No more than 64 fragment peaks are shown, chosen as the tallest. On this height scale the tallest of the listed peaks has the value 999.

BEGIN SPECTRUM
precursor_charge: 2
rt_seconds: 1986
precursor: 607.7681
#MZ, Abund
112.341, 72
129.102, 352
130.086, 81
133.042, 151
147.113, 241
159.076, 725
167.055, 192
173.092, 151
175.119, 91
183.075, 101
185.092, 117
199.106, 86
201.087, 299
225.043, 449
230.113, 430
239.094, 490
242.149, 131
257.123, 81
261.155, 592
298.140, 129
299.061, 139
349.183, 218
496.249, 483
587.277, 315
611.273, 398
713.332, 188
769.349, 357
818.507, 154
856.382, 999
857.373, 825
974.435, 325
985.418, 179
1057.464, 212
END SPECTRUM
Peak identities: 175.119: y1 +R, 349.183: y3 +SS, 496.249: y4 +F, 611.273: y5 +N[Deamidated], 769.349: y7 +GT, 856.382: y8 +S, 985.418: y9 +E, 159.076: b2 +SA, 230.113: b3 +A
Sequence: SAAESGTN[Deamidated]FSSR (99%)
Calculated mass: 1213.5211 Da
Precursor error: +0.4 ppm
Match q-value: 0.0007
Residues the ladder does not order: S1-A2, G6-T7

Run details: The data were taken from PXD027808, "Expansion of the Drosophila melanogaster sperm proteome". Species sampled: Drosophila melanogaster. Sample details: strain: w1118; material: sperm from seminal vesicles; time: 7 days old; medium: cornmeal medium. Digestion was done with trypsin. Instrument for these spectra: Q Exactive.